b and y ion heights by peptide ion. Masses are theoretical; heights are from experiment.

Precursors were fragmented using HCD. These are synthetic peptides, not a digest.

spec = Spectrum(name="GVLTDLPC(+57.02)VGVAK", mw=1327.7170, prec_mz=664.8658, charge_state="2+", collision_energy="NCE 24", msms=[
    (147.113, 16, "y1"),
    (157.097, 15, "b2"),
    (218.150, 17, "y2"),
    (270.181, 21, "b3"),
    (371.229, 21, "b4"),
    (374.240, 13, "y4"),
    (486.256, 14, "b5"),
    (586.821, 29, "y11++"),
    (599.340, 22, "b6"),
    (633.339, 9, "y6"),
    (636.355, 9, "y12++"),
    (730.392, 100, "y7"),
    (843.476, 23, "y8"),
    (958.503, 35, "y9"),
    (1059.550, 39, "y10")
])

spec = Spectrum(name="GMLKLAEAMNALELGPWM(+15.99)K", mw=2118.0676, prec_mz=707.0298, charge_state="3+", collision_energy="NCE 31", msms=[
    (147.113, 34, "y1"),
    (294.148, 18, "y2"),
    (480.228, 10, "y3"),
    (530.270, 29, "b10++"),
    (530.778, 8, "y9++"),
    (565.788, 58, "b11++"),
    (577.280, 55, "y4"),
    (614.369, 22, "b6"),
    (634.302, 100, "y5"),
    (743.412, 26, "b7"),
    (747.386, 63, "y6"),
    (814.449, 58, "b8"),
    (876.428, 57, "y7"),
    (945.490, 41, "b9"),
    (989.512, 29, "y8"),
    (1059.533, 20, "b10"),
    (1060.550, 18, "y9"),
    (1130.570, 44, "b11"),
    (1174.593, 8, "y10"),
    (1372.696, 7, "b13")
])

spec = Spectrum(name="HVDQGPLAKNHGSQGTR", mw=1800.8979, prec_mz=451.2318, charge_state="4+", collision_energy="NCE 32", msms=[
    (175.119, 18, "y1"),
    (237.135, 29, "b2"),
    (240.614, 11, "b4++"),
    (269.124, 8, "b5++"),
    (317.651, 11, "b6++"),
    (333.188, 23, "y3"),
    (352.162, 18, "b3"),
    (371.683, 13, "y7++"),
    (418.883, 8, "b12+++"),
    (422.562, 7, "y12+++"),
    (428.705, 15, "y8++"),
    (461.247, 21, "y4"),
    (480.220, 11, "b4"),
    (492.752, 17, "y9++"),
    (528.271, 72, "y10++"),
    (537.242, 100, "b5"),
    (548.279, 23, "y5"),
    (584.813, 27, "y11++"),
    (605.300, 64, "y6"),
    (633.339, 18, "y12++"),
    (661.850, 13, "y13++"),
    (742.359, 27, "y7"),
    (856.402, 24, "y8")
])

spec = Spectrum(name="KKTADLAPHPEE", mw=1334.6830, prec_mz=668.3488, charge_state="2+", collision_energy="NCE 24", msms=[
    (257.197, 24, "b2"),
    (358.245, 5, "b3"),
    (374.156, 100, "y3"),
    (429.282, 6, "b4"),
    (481.775, 8, "b9++"),
    (530.301, 5, "b10++"),
    (544.309, 14, "b5"),
    (594.822, 33, "b11++"),
    (604.301, 57, "y11++"),
    (608.267, 29, "y5"),
    (657.393, 12, "b6"),
    (679.305, 15, "y6"),
    (728.430, 25, "b7"),
    (792.389, 20, "y7"),
    (907.416, 7, "y8"),
    (962.542, 69, "b9"),
    (978.453, 10, "y9"),
    (1079.500, 38, "y10"),
    (1207.595, 7, "y11")
])

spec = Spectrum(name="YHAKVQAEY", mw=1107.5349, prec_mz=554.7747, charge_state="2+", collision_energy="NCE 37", msms=[
    (182.081, 40, "y1"),
    (301.130, 100, "b2"),
    (311.124, 4, "y2"),
    (364.198, 2, "b6++"),
    (372.167, 34, "b3"),
    (399.716, 4, "b7++"),
    (464.238, 7, "b8++"),
    (473.243, 10, "y8++"),
    (500.262, 7, "b4"),
    (510.219, 3, "y4"),
    (599.330, 12, "b5"),
    (727.389, 9, "b6"),
    (737.383, 4, "y6"),
    (798.426, 7, "b7"),
    (808.420, 14, "y7"),
    (927.468, 3, "b8"),
    (945.479, 2, "y8")
])

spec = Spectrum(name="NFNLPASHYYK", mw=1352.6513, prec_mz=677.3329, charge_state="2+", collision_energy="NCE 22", msms=[
    (147.113, 3, "y1"),
    (262.119, 42, "b2"),
    (310.176, 4, "y2"),
    (376.162, 32, "b3"),
    (433.214, 2, "y7++"),
    (473.239, 3, "y3"),
    (489.246, 33, "b4"),
    (489.756, 1, "y8++"),
    (546.777, 12, "y9++"),
    (586.298, 1, "b5"),
    (604.280, 1, "b10++"),
    (610.298, 2, "y4"),
    (620.311, 11, "y10++"),
    (657.336, 1, "b6"),
    (697.330, 3, "y5"),
    (744.367, 1, "b7"),
    (768.367, 2, "y6"),
    (865.420, 100, "y7"),
    (881.426, 2, "b8"),
    (978.504, 15, "y8"),
    (1044.490, 3, "b9"),
    (1092.547, 27, "y9"),
    (1207.553, 3, "b10")
])

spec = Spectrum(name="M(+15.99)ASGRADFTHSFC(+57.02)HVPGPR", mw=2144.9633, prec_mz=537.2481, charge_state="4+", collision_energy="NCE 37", msms=[
    (175.119, 13, "y1"),
    (213.627, 7, "y4++"),
    (272.172, 5, "y2"),
    (329.193, 8, "y3"),
    (426.246, 100, "y4"),
    (495.540, 3, "b13+++"),
    (519.234, 5, "b5"),
    (525.314, 6, "y5"),
    (528.756, 2, "y9++"),
    (543.253, 4, "y14+++"),
    (589.256, 10, "b11++"),
    (643.304, 3, "y17+++"),
    (662.373, 3, "y6"),
    (705.298, 4, "b7"),
    (742.806, 6, "b13++"),
    (822.404, 6, "y7"),
    (953.415, 5, "b9"),
    (969.472, 5, "y8"),
    (1056.504, 3, "y9")
])